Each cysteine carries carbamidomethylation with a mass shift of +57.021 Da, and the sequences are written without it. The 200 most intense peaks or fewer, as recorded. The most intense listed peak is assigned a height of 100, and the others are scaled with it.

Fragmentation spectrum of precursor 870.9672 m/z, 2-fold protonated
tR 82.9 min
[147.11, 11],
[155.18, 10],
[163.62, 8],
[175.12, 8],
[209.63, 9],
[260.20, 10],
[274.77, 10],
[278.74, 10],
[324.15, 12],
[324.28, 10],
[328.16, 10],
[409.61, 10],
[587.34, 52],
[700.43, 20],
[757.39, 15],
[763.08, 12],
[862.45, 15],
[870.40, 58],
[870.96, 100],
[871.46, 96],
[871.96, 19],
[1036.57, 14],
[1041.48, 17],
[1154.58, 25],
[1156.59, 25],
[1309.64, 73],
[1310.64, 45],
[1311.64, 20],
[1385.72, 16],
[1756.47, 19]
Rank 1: KVEVEGFHDLPETLK - highly likely, 90%
Theoretical neutral mass: 1739.9094 Da | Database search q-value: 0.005 | Source protein: Inorganic pyrophosphatase (ppa, A0A1Z3NBQ6) | Location: 147-161 | Protein's organism: Bdellovibrio bacteriovorus | Order not shown by the fragments: K1-V2, E3-E5, G6-D9, P11-T13
Interpreted peaks: 870.96 is parent++; 871.46 is parent++ isotope; 587.34 is y5; 1154.58 is b10; 1156.59 is y10; 700.43 is y6; 871.96 is parent++ 2nd isotope; 1041.48 is b9; 757.39 is y13++; 862.45 is parent-NH3++; 147.11 is y1; 260.20 is y2

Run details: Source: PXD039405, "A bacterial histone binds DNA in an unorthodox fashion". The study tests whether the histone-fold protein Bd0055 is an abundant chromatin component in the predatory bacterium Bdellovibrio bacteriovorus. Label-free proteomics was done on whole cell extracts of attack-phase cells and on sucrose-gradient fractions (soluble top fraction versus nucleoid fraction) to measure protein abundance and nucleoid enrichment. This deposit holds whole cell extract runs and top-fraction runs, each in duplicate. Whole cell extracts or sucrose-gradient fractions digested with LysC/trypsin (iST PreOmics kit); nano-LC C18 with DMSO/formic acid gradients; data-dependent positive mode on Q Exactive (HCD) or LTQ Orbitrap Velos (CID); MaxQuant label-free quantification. Conditions of this sample: organism: Bdellovibrio bacteriovorus; material: cells; extract: whole cell extract; method: Q Exactive, HCD, 120 min gradient. Enzymatic digestion was performed using trypsin. The data were collected using HCD fragmentation.